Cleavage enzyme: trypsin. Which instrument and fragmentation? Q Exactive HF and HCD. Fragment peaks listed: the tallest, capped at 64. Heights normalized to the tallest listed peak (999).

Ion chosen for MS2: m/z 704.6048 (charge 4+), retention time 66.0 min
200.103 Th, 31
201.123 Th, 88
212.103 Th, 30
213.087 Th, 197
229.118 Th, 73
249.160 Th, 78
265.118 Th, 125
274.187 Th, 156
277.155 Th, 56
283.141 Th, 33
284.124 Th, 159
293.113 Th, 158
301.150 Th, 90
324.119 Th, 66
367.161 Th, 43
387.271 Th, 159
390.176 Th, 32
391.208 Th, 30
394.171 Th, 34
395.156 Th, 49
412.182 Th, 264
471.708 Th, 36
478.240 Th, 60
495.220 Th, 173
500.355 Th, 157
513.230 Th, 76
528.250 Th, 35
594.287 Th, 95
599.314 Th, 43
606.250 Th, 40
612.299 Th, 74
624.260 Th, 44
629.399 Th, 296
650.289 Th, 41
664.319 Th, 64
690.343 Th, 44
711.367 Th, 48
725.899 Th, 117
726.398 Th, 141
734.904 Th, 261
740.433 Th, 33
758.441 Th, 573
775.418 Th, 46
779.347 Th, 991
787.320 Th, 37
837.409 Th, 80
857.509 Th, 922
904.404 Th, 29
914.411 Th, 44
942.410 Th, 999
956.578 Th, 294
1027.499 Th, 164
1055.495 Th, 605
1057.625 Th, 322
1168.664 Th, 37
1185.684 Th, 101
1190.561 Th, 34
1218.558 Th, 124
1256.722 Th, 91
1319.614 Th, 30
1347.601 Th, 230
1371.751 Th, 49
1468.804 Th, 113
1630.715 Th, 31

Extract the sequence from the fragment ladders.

The uncharged mass of the precursor at m/z 704.6048 (4+) is 2814.390 Da.

Reading the y ions from the C-terminus, with water plus a proton (19.018) as the start:
y2 274.187: +255.169 = possibly R + V (order not shown)
y3 387.271: +113.084 = L/I
y4 500.355: +113.084 = L/I
y5 629.399: +129.044 = E
y6 758.441: +129.042 = E
y7 857.509: +99.068 = V
y8 956.578: +99.069 = V
y9 1057.625: +101.047 = T
y10 1185.684: +128.059 = Q
y11 1256.722: +71.038 = A
y12 1371.751: +115.029 = D
y13 1468.804: +97.053 = P
Mass difference, last y ion to MH+: 1346.59 = residues left unassigned

b ladder, read from the N-terminal end, beginning with a proton (1.007):
b? 391.208: +390.201 = residues left unassigned
b? 478.240: +87.032 = S
b? 664.319: +186.079 = W
b? 779.347: +115.028 = D
b? 942.410: +163.063 = Y
b? 1055.495: +113.085 = L/I
b? 1218.558: +163.063 = Y
b? 1347.601: +129.043 = E
b? 1630.715: +283.114 = possibly P + W (order not shown)

That gives (390.201 Da)SWDYLYEPDAQTVVEELL(255.169 Da); these steps do not settle the rest. Each L may be isoleucine.

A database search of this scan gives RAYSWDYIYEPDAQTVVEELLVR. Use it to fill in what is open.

The gap of 390.201 is RAY, calculated 390.202.
The gap of 255.169 is VR, calculated 255.170.
Its calculated mass is 2814.386 Da, and the precursor gives 2814.390.

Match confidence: 99%
What each peak is: [(200.103, "int. AQ"), (201.123, "int. TV"), (213.087, "int. PD"), (229.118, "int. VE"), (249.160, "int. YI-CO"), (265.118, "int. YE-CO"), (274.187, "y2+"), (277.155, "int. YI"), (283.141, "int. AQT-H2O"), (284.124, "int. PDA"), (293.113, "int. YE"), (301.150, "int. AQT"), (387.271, "y3+"), (390.176, "b6++"), (391.208, "b3+"), (412.182, "int. PDAQ"), (471.708, "b7++"), (478.240, "b4+"), (500.355, "y4+"), (513.230, "int. PDAQT"), (528.250, "b8++"), (612.299, "int. PDAQTV"), (629.399, "y5+"), (664.319, "b5+"), (725.899, "y13-H2O++"), (726.398, "y13-H2O++ isotope"), (734.904, "y13++"), (740.433, "y6-H2O+"), (758.441, "y6+"), (779.347, "b6+"), (857.509, "y7+"), (914.411, "a7+"), (942.410, "b7+"), (956.578, "y8+"), (1027.499, "a8+"), (1055.495, "b8+"), (1057.625, "y9+"), (1168.664, "y10-NH3+"), (1185.684, "y10+"), (1190.561, "a9+"), (1218.558, "b9+"), (1256.722, "y11+"), (1319.614, "a10+"), (1347.601, "b10+"), (1371.751, "y12+"), (1468.804, "y13+"), (1630.715, "b13+")]